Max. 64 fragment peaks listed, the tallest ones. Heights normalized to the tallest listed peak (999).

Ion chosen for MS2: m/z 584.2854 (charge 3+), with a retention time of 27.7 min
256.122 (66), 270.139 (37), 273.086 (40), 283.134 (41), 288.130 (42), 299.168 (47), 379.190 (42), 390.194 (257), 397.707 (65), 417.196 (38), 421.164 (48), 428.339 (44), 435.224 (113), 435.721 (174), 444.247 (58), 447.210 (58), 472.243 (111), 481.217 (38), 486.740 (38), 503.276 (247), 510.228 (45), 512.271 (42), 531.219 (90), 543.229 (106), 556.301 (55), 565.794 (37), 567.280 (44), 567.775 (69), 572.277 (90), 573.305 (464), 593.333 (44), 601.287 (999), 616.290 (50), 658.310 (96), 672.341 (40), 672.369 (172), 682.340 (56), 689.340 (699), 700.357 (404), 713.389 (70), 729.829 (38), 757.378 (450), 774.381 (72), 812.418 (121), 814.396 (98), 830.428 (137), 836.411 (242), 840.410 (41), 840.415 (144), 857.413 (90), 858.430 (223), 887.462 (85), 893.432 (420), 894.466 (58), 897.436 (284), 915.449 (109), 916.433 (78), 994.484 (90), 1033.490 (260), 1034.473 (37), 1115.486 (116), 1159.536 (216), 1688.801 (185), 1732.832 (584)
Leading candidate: VRESEVGTGFDALNEK
Match confidence: 99%
Other contenders: none
Elemental formula: C74H119N21O28 | Precursor mass error: -10.8 ppm | Bonds covered: 9 of 15 | Neutral mass: 1749.834 Da | Residues the ladder does not order: V1-S4, D11-A12, N14-K16
Identified fragments:
- internal-ALN, 299.168
- b7(2+), 379.190
- y3, 390.194
- y8(2+), 447.210
- b4, 472.243
- y4, 503.276
- y5-H2O, 556.301
- y11-NH3(2+), 567.280
- b5, 601.287
- b12-NH3(2+), 616.290
- b13-H2O(2+), 672.341
- b6-H2O, 682.340
- y6, 689.340
- b6, 700.357
- b14-NH3(2+), 729.829
- b7, 757.378
- a8, 830.428
- y7, 836.411
- b8-H2O, 840.415
- b8, 858.430
- y8, 893.432
- b9-H2O, 897.436
- b9, 915.449
- y9, 994.484
- y10-H2O, 1033.490
- y10-NH3, 1034.473
- b11-H2O, 1159.536

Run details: Proteolysis was carried out with trypsin.